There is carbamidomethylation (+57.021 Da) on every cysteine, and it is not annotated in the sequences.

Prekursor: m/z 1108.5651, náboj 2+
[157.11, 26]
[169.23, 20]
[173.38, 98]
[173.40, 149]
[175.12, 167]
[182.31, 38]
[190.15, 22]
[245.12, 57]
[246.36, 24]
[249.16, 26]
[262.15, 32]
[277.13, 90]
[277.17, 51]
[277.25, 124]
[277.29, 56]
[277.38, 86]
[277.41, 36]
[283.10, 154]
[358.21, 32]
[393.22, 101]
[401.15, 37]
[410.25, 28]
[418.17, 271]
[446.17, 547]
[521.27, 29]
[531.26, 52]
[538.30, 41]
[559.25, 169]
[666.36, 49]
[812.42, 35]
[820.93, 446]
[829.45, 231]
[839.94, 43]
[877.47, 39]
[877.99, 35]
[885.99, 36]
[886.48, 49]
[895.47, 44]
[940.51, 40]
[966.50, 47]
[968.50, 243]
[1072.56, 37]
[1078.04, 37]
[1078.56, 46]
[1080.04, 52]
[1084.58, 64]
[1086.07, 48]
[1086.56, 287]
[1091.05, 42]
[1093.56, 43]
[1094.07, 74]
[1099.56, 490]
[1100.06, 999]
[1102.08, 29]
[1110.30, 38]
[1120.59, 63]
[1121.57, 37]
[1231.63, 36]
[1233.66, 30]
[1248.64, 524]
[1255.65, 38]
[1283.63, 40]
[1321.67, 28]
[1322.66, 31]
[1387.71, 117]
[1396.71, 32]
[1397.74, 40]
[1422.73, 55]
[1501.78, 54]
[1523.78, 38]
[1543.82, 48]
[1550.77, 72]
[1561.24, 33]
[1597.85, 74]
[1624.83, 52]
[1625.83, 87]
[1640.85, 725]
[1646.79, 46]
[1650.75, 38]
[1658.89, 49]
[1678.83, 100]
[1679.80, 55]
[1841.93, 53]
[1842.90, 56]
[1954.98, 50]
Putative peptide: (-17.03)-QNGYIPGVRPGQATQQYLSR (prob. 99%)
Mods: cyclisation to pyroglutamate on the N-terminus
Precursor error: +1.0 ppm
Bonds covered: 12 of 19
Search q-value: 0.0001
Peak labels:
* 157.11 = y1-H2O
* 175.12 = y1
* 245.12 = y2-NH3
* 262.15 = y2
* 283.10 = b3
* 358.21 = y3-NH3
* 410.25 = PGVR internal
* 418.17 = a4
* 446.17 = b4
* 521.27 = y4-NH3
* 531.26 = a5
* 538.30 = y4
* 559.25 = b5
* 666.36 = y5
* 820.93 = y15-NH3++
* 829.45 = y15++
* 877.47 = y16-NH3++
* 885.99 = y16++
* 895.47 = y7
* 940.51 = a9
* 966.50 = y8
* 968.50 = b9
* 1099.56 = precursor-H2O++
* 1100.06 = precursor-NH3++
* 1248.64 = y11
* 1321.67 = b13
* 1322.66 = b13 iso1
* 1387.71 = y12-NH3
* 1422.73 = b14
* 1543.82 = y14-NH3
* 1550.77 = b15
* 1640.85 = y15-NH3
* 1678.83 = b16
* 1841.93 = b17
* 1954.98 = b18

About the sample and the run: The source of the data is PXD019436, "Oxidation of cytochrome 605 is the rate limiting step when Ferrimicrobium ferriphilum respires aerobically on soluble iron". The material is from Ferrimicrobium acidiphilum DSM 19497. Recorded for this sample: run type: fraction series; strain: DSM 19497; material: cells; fraction: basic reverse phase fraction 11. Protease for the digest: trypsin. For these measurements the instrument was Orbitrap Fusion and fragmentation was done by HCD.